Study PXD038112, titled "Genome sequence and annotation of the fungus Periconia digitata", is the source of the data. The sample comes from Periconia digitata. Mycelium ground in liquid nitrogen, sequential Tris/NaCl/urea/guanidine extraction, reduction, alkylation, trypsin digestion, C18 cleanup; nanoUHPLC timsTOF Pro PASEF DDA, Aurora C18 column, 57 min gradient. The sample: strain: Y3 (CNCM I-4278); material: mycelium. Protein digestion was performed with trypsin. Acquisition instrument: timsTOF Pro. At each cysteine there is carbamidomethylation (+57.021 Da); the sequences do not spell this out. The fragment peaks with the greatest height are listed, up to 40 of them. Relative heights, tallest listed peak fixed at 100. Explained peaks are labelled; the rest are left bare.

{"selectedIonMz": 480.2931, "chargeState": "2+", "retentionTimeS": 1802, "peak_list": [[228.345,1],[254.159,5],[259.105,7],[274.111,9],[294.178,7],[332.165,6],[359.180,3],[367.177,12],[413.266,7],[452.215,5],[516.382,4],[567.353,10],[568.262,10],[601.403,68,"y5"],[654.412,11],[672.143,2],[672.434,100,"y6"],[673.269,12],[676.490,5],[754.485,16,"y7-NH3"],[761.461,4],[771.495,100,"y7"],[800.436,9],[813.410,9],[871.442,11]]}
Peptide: STVASLLLR
Confidence in the match: 90%
Molecular formula: C42H78N12O13 | Calculated mass: 958.5811 Da | Mass error: -9.9 ppm | Matched intensity: 66% | Bonds covered: 3 of 8 | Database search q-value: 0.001 | Measured neutral mass: 958.572 Da | Stretches of unproven order: S1-T2, S5-R9